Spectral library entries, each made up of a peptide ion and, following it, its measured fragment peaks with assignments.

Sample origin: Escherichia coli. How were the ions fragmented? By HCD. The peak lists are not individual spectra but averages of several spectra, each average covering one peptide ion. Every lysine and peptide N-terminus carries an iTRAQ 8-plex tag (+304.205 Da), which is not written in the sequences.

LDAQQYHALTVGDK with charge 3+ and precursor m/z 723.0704
110.07 | 100 imm. H
201.18 | 56
219.19 | 49
166.10 | 48
410.24 | 46
226.12 | 40
339.20 | 36
451.32 | 34 y1
136.08 | 34 imm. Y
305.21 | 27 intact tag
145.10 | 25
522.36 | 24
580.81 | 24 b7++
141.10 | 23
175.12 | 23
860.48 | 22 b5
163.10 | 21
533.32 | 21 b2
1023.54 | 21 b6
323.22 | 20
311.21 | 19
376.25 | 19
688.40 | 19
825.47 | 19
566.81 | 19
223.20 | 19
149.12 | 19
139.09 | 18
616.32 | 18 b8++
143.10 | 18
147.11 | 17
203.18 | 17
623.37 | 16 y3
205.19 | 15
924.53 | 15
169.10 | 14
418.29 | 14 b1
160.09 | 13
163.11 | 13
101.07 | 13 imm. Q
221.19 | 13
165.12 | 12
732.42 | 12 b4
823.48 | 12 y5
162.10 | 12
299.16 | 12
157.10 | 11
158.08 | 11
141.09 | 11
604.36 | 10 b3
714.38 | 10
209.10 | 10
552.37 | 10
161.11 | 10
159.10 | 9
145.11 | 9
188.11 | 8
521.36 | 8
463.28 | 8
936.56 | 7 y6
523.35 | 7
1108.64 | 7
831.45 | 7
672.87 | 7 b9++
Confidence: confident, 99%

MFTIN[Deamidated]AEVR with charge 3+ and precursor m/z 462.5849
359.03 | 100
110.07 | 88
436.25 | 85 b1
589.30 | 76 y5
274.19 | 62 y2
166.10 | 62
474.27 | 44 y4
153.11 | 42
175.12 | 37 y1
419.25 | 36
163.10 | 33
201.18 | 32
219.19 | 27
305.21 | 26 intact tag
583.32 | 26 b2
167.06 | 25
323.22 | 22
361.03 | 21
102.06 | 20 imm. E
259.09 | 19
145.10 | 18
187.14 | 18
408.26 | 17
104.05 | 17 imm. M
165.12 | 17
666.36 | 17 b3-H2O
139.09 | 16
147.11 | 16
555.33 | 16 a2
702.38 | 16 y6
136.08 | 15
316.12 | 15 N[Deamidated]AE internal
149.12 | 15
143.10 | 14
163.11 | 14
451.32 | 14
145.11 | 14
205.19 | 13
158.09 | 13 y1-NH3
257.16 | 13 y2-NH3
187.07 | 13
418.29 | 12
160.09 | 11
141.09 | 11
572.27 | 11 y5-NH3
158.08 | 11
223.20 | 11
162.10 | 10
161.11 | 10
225.04 | 10
371.21 | 10
169.13 | 10
159.08 | 10
429.09 | 10
278.66 | 10
426.23 | 9
574.31 | 9
157.10 | 9
141.10 | 9
166.09 | 9
203.18 | 8
264.66 | 8
416.90 | 8
304.23 | 8
Confidence: confident, 99%